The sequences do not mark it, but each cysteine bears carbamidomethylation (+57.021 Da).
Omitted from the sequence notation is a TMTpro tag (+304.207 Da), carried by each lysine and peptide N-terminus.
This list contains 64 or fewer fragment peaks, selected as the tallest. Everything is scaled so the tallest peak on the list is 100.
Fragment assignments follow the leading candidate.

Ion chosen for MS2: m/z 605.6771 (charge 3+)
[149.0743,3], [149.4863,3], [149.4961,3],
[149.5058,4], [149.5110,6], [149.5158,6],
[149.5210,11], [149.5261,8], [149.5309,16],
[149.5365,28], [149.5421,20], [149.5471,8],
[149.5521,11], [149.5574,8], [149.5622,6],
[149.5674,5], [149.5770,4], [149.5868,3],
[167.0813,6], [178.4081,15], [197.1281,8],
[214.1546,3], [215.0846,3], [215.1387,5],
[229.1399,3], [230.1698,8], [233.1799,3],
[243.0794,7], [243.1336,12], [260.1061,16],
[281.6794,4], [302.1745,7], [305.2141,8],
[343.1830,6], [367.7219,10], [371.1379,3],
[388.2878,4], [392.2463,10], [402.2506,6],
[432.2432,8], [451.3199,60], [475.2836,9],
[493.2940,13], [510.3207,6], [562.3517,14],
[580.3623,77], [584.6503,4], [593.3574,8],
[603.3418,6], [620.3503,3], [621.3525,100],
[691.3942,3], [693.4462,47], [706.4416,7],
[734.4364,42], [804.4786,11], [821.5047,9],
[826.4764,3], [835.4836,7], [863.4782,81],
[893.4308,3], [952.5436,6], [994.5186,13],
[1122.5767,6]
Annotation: 215.14: internal LE-28; 243.13: internal LE; 260.11: internal MQ; 281.68: y2-18^2+; 305.21: whole tag; 392.25: b1; 402.25: y4-18^2+; 451.32: y1; 475.28: b2-18; 493.29: b2; 562.35: y2-18; 580.36: y2; 593.36: a3; 603.34: b3-18; 621.35: b3; 693.45: y3; 706.44: a4; 734.44: b4; 804.48: y4-17; 821.50: y4; 835.48: a5; 863.48: b5; 952.54: y5; 994.52: b6; 1122.58: b7
Best candidate: STQLEMQLEK (99%)
Calculated mass: 1814.0105 Da | Mass error: -0.6 ppm | Bonds covered: 9 of 9

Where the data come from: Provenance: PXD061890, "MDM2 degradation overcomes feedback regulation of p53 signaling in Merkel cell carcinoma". The sample was obtained from Homo sapiens. Digestion: trypsin. The measurements used Orbitrap Fusion Lumos as the mass spectrometer and HCD for fragmentation.